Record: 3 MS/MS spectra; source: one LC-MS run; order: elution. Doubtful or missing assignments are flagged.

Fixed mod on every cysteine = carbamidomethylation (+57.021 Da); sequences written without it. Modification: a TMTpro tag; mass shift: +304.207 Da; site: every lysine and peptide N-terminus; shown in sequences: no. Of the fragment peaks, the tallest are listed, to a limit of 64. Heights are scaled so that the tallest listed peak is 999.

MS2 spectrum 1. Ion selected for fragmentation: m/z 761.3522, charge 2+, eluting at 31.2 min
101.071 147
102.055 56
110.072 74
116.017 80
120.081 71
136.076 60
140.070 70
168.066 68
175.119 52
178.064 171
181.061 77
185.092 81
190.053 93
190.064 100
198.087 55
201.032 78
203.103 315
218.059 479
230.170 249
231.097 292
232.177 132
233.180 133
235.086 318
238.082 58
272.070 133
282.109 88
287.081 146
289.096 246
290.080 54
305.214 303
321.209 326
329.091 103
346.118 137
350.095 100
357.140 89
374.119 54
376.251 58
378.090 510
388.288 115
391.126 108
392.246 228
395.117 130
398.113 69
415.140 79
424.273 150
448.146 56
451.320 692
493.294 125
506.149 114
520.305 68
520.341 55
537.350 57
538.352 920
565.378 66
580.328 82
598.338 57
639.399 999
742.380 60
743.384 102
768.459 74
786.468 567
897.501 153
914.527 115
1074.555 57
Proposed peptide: not identified
Precursor neutral mass: 1520.690 Da

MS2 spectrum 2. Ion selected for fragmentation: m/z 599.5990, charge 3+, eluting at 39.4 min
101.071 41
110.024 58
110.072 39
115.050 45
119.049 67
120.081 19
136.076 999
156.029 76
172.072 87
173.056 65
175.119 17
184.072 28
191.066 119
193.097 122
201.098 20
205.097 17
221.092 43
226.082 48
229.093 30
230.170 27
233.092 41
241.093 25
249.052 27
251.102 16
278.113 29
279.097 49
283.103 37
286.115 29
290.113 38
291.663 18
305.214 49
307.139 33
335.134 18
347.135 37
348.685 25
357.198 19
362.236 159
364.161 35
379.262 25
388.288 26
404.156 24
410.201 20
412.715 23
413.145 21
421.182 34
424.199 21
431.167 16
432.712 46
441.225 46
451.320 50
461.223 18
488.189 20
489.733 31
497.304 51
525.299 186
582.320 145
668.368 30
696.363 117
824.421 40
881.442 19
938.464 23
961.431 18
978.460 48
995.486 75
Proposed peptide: no confident match
Precursor neutral mass: 1795.775 Da

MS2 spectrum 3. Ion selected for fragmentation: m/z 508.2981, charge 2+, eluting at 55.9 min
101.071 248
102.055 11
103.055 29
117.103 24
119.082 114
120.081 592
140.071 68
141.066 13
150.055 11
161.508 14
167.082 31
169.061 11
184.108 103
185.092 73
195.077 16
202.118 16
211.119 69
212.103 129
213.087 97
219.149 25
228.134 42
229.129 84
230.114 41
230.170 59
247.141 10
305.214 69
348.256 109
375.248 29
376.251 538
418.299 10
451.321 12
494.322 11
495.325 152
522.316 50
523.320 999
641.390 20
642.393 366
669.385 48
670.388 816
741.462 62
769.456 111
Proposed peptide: unidentified
Precursor neutral mass: 1014.582 Da

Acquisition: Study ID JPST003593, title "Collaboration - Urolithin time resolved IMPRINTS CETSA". Organism of origin: Homo sapiens. Cleavage enzyme: trypsin. Spectra were recorded on Q Exactive using HCD fragmentation.